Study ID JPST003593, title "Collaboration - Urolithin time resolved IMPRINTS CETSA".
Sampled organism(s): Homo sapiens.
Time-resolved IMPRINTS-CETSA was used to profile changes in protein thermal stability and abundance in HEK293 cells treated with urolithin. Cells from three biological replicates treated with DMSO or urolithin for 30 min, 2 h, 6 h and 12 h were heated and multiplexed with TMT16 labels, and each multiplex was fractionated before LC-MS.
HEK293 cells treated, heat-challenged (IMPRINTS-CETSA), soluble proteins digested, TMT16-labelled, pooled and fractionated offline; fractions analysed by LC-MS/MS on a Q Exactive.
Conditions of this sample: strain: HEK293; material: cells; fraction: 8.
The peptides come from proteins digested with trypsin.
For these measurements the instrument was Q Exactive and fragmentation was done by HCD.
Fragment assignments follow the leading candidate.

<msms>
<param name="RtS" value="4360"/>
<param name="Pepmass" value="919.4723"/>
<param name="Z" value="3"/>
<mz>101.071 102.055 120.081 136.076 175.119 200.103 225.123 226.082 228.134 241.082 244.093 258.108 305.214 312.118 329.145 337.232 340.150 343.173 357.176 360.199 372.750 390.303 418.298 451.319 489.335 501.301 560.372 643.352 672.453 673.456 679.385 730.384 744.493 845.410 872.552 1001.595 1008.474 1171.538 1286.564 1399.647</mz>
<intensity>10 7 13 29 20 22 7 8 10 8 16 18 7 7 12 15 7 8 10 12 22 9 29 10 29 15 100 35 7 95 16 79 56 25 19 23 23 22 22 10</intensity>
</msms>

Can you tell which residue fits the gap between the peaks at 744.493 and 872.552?
The gap amounts to 128.059; the matching residue is glutamine (Q) at residue mass 128.059.

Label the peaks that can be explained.
175.119 y1, 360.199 y3, 643.352 y6, 730.384 y7, 845.410 y8, 1008.474 y9, 1171.538 y10, 1286.564 y11, 1399.647 y12, 418.298 b1, 489.335 b2, 560.372 b3, 673.456 b4, 744.493 b5, 872.552 b6, 1001.595 b7, 343.173 y3-NH3, 390.303 a1, 200.103 internal AQ, 226.082 internal NE-H2O, 228.134 internal LN, 244.093 internal NE, 258.108 internal QE, 329.145 internal AQE, 357.176 internal ELN, 101.071 Q immonium, 102.055 E immonium, 136.076 Y immonium, 305.214 tag ion

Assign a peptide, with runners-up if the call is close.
{"[+304.2071]-IAAIAQELNELDYYDSPSVNAR": "near certain"}

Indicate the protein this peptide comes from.
Alpha-actinin-1 (ACTN1, P12814), residues 454 to 475.

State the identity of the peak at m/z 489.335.
The m/z 489.335 peak is b2, meaning the first 2 residues (IA), charge 1+.